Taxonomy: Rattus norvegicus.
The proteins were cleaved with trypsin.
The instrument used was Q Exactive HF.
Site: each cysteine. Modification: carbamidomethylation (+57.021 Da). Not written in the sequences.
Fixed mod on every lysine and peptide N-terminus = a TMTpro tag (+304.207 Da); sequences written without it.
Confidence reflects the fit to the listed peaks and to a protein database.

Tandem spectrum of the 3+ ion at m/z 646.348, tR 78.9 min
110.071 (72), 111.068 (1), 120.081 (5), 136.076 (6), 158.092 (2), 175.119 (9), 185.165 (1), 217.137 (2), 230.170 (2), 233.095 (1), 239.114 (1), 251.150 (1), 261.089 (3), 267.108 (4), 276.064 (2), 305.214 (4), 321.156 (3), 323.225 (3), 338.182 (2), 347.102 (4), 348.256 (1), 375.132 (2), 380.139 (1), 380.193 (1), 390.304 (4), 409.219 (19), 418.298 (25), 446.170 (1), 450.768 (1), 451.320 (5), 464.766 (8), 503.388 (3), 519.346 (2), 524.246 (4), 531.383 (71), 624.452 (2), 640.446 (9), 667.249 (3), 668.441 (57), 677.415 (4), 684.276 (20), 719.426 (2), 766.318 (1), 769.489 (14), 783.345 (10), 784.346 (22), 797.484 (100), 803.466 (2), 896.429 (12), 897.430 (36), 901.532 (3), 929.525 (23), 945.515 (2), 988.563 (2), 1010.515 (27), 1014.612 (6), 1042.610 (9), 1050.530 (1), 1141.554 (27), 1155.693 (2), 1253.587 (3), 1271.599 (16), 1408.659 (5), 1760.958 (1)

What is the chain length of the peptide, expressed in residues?
Number of residues: 13.

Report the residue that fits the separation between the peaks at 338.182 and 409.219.
The step is 71.037; alanine (A) has residue mass 71.037 and matches it.

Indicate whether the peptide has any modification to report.
None.

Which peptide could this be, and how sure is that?
LLHEMILVCDAYR
P(correct): 0.99

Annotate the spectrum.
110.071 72 immonium H
111.068 1 ?
120.081 5 ?
136.076 6 immonium Y
158.092 2 y1-NH3
175.119 9 y1
185.165 1 ?
217.137 2 ?
230.170 2 ?
233.095 1 internal-EM-CO
239.114 1 internal-HE-CO
251.150 1 internal-LH
261.089 3 internal-EM
267.108 4 internal-HE
276.064 2 internal-CD
305.214 4 whole tag
321.156 3 y2-NH3
323.225 3 ?
338.182 2 y2
347.102 4 internal-CDA
348.256 1 ?
375.132 2 internal-VCD
380.139 1 ?
380.193 1 internal-LHE
390.304 4 a1
409.219 19 y3
418.298 25 b1
446.170 1 internal-VCDA
450.768 1 ?
451.320 5 ?
464.766 8 b5 2+
503.388 3 a2
519.346 2 ?
524.246 4 y4
531.383 71 b2
624.452 2 ?
640.446 9 a3
667.249 3 y5-NH3
668.441 57 b3
677.415 4 ?
684.276 20 y5
719.426 2 ?
766.318 1 y6-NH3
769.489 14 a4
783.345 10 y6
784.346 22 ?
797.484 100 b4
803.466 2 ?
896.429 12 y7
897.430 36 ?
901.532 3 ?
929.525 23 ?
945.515 2 ?
988.563 2 ?
1010.515 27 ?
1014.612 6 ?
1042.610 9 ?
1050.530 1 ?
1141.554 27 ?
1155.693 2 ?
1253.587 3 ?
1271.599 16 ?
1408.659 5 ?
1760.958 1 ?

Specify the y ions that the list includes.
y1, y2, y3, y4, y5, y6 and y7.

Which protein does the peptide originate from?
Coatomer subunit beta (Copb1, P23514), residues 94 to 106.